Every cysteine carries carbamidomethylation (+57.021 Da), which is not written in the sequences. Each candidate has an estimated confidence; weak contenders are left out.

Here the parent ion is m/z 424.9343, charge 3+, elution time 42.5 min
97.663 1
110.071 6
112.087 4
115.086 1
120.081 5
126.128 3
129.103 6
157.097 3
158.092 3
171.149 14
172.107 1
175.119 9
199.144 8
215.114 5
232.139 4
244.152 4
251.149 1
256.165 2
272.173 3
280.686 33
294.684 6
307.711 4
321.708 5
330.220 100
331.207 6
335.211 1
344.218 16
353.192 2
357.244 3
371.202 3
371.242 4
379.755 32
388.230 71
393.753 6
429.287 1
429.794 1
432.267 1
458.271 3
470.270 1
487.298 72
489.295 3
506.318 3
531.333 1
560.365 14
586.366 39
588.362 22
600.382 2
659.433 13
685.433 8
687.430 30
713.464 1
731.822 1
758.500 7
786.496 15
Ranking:
  RKFGVVVVGVGR, very high, 99%
Calculated mass: 1271.7826 Da; Share of listed intensity explained: 65%; Cleavages seen: 9 of 11; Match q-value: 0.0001; From protein: Biliverdin reductase A (Blvra, Q9CY64); Position in protein: 7-18; Observed mass: 1271.781 Da; Residues the ladder does not order: R1-F3
Fragment assignments:
175.119: y1
232.139: y2
331.207: y3
388.230: y4
487.298: y5
244.152: y5++
586.366: y6
685.433: y7
432.267: b3
489.295: b4
588.362: b5
294.684: b5++
687.430: b6
344.218: b6++
786.496: b7
393.753: b7++
158.092: y1-NH3
215.114: y2-NH3
371.202: y4-NH3
470.270: y5-NH3
335.211: b6-H2O++
560.365: a5
659.433: a6
758.500: a7
129.103: internal GV-CO
157.097: internal GV
171.149: internal VV-CO
199.144: internal VV
256.165: internal GVV
112.087: immonium R-NH3
120.081: immonium F

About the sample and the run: Taxon: Mus musculus. The study profiles protein ubiquitination in mouse macrophages polarized by different stimuli. Macrophages treated with PBS (control), LPS (pro-inflammatory) or IL-4 (alternative stimulation) were subjected to ubiquitin-remnant (K-ε-GG) peptide enrichment and label-free LC-MS/MS, one run per condition. Sample details: material: macrophages; treatment: interleukin-4; extract: K-ε-GG ubiquitin remnant peptide enrichment. The proteins underwent trypsin digestion. Measured on Q Exactive (HCD).